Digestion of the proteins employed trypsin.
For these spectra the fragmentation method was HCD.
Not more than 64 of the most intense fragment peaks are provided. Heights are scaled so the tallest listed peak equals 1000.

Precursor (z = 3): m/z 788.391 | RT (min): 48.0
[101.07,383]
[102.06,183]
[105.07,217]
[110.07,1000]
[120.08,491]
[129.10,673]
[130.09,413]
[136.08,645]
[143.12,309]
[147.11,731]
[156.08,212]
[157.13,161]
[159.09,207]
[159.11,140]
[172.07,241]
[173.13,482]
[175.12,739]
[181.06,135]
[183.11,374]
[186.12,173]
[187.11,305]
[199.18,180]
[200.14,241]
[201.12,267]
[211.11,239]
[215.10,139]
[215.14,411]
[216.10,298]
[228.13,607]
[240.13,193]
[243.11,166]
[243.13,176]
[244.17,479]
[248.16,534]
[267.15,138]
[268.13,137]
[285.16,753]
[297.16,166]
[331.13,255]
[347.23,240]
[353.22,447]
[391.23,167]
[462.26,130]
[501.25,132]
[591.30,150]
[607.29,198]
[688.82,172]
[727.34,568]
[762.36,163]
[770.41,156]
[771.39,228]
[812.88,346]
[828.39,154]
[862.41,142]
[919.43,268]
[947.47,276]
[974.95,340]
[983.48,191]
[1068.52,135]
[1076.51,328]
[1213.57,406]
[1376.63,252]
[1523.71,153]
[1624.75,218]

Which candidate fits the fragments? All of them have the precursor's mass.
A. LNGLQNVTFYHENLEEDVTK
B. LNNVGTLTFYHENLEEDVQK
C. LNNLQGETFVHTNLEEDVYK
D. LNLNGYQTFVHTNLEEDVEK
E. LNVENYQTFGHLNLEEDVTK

It's A: LNGLQNVTFYHENLEEDVTK.

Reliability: 99%
Peak identities: y1 147.11; y2 248.16; y3 347.23; y4 462.26; y5 591.30; y8 947.47; y9 1076.51; y10 1213.57; y10(2+) 607.29; y11 1376.63; y11(2+) 688.82; y12 1523.71; y12(2+) 762.36; y13 1624.75; y13(2+) 812.88; y14(2+) 862.41; y15(2+) 919.43; y18(2+) 1068.52; b2 228.13; b3 285.16; y1-18 129.10; y1-17 130.09; y16-17(2+) 974.95; b2-17 211.11; b3-18 267.15; b3-17 268.13; a2 200.14; internal NG 172.07; internal VT-28 173.13; internal VT-18 183.11; internal DV-28 187.11; internal VT 201.12; internal DV 215.10; internal LE-28 215.14; internal QN 243.11; internal LE 243.13; immonium Q 101.07; immonium E 102.06; immonium H 110.07; immonium F 120.08; immonium Y 136.08